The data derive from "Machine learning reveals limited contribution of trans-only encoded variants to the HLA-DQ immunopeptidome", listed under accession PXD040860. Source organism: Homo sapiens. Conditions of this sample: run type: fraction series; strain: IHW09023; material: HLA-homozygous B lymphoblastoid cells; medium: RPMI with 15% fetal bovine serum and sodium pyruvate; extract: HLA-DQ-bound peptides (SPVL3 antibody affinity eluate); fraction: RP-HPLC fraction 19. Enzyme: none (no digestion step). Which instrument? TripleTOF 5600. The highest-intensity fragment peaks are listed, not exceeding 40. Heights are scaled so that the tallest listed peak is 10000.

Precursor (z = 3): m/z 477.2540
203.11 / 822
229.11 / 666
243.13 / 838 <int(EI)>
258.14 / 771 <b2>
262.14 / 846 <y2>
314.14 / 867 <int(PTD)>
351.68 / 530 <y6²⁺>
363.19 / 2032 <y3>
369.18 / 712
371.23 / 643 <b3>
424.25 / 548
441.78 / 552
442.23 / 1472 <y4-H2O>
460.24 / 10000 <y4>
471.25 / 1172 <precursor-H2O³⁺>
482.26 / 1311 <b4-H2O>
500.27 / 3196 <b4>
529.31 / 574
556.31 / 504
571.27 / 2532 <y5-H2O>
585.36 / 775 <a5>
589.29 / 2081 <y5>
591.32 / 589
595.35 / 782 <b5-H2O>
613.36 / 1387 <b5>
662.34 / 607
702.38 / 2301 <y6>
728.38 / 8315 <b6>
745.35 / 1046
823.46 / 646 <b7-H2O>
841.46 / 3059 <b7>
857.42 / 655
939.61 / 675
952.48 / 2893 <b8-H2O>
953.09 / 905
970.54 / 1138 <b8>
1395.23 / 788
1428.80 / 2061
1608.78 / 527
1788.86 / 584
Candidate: KEIEIDIEPTDK
ID confidence: very strong
Calculated monoisotopic mass: 1428.7348 Da; Bond coverage: 9 of 11; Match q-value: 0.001; Protein match: Ubiquitin-like protein NEDD8 (NEDD8, Q15843); Organism: Homo sapiens; Precursor neutral mass: 1428.740 Da; Residues the ladder does not order: K1-E2, D11-K12